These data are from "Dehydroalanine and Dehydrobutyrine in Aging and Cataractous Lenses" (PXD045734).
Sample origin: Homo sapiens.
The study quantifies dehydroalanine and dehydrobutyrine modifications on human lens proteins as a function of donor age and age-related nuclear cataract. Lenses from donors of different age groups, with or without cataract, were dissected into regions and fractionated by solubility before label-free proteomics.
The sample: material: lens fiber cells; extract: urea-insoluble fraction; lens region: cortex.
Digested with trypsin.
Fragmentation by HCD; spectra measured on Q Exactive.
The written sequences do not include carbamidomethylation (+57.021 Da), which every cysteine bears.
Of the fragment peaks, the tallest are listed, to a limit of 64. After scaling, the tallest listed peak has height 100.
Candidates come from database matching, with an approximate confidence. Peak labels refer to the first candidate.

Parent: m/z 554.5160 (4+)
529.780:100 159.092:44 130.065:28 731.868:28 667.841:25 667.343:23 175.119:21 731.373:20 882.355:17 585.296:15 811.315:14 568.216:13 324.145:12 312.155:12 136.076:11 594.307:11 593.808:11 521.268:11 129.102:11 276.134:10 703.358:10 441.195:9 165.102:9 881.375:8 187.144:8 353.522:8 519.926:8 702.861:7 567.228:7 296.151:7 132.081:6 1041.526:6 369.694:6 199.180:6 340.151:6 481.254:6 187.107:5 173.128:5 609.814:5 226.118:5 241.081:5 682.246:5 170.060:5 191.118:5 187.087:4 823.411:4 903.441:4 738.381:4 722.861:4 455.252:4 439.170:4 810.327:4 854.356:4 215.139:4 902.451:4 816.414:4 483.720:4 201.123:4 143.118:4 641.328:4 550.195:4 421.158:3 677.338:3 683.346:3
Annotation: 159.092 [imm W] | 175.119 [y1] | 276.134 [GAF internal] | 296.151 [a2] | 324.145 [b2] | 421.158 [b3-NH3] | 441.195 [b7^2] | 521.268 [y8-H2O^2] | 550.195 [b4-NH3] | 567.228 [b4] | 585.296 [y9-H2O^2] | 594.307 [y9^2] | 667.841 [y10^2] | 703.358 [y11^2] | 722.861 [y12-H2O^2] | 731.868 [y12^2] | 810.327 [b6] | 816.414 [y6-H2O] | 881.375 [b7] | 1041.526 [y8-H2O]
Candidate sequences:
  HWNEWGAFQPQM(+15.99)QS(+27.99)LRR - very low, 35%
  something else - moderate, 65%
Observed mass: 2214.035 Da